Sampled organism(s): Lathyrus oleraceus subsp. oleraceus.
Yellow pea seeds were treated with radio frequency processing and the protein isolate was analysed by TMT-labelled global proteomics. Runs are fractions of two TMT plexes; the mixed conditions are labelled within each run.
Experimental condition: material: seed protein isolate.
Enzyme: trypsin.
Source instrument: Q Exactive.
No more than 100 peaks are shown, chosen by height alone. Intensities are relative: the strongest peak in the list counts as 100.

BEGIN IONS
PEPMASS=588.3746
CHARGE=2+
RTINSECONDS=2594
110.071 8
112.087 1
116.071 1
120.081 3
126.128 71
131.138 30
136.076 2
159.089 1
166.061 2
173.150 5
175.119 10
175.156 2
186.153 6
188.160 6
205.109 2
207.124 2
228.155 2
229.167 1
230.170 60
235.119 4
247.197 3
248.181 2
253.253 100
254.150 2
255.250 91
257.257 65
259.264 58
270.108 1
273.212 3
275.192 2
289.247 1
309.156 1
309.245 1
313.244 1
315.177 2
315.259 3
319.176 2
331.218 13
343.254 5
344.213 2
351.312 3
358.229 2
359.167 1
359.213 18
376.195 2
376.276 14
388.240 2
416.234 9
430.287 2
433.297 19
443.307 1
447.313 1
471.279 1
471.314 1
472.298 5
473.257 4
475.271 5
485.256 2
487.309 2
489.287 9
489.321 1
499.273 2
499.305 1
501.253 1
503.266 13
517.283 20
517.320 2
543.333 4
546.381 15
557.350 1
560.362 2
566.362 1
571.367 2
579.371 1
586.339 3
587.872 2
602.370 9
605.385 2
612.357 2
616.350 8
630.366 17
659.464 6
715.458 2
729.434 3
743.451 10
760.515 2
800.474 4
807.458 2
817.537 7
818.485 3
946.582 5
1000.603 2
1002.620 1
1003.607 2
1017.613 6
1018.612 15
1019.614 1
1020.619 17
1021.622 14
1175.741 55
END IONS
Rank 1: (tmt)-EGTILGK(tmt)
Estimated probability: 99%
Mass error: +1.6 ppm; Bonds covered: 6 of 6; From protein: Thioredoxin h (trxh, Q9AR82); Location: 92-98; Organism: Pisum sativum
Interpreted peaks: y1 = 376.276; y2 = 433.297; y3 = 546.381; y4 = 659.464; y5 = 760.515; y6 = 817.537; b1 = 359.213; b2 = 416.234; b3 = 517.283; b4 = 630.366; b5 = 743.451; b6 = 800.474; b3-H2O = 499.273; b4-H2O = 612.357; a1 = 331.218; a2 = 388.240; a3 = 489.287; a4 = 602.370; a5 = 715.458; parent-H2O++ = 579.371; parent = 1175.741; intact tag = 230.170; reporter = 126.128; reporter = 131.138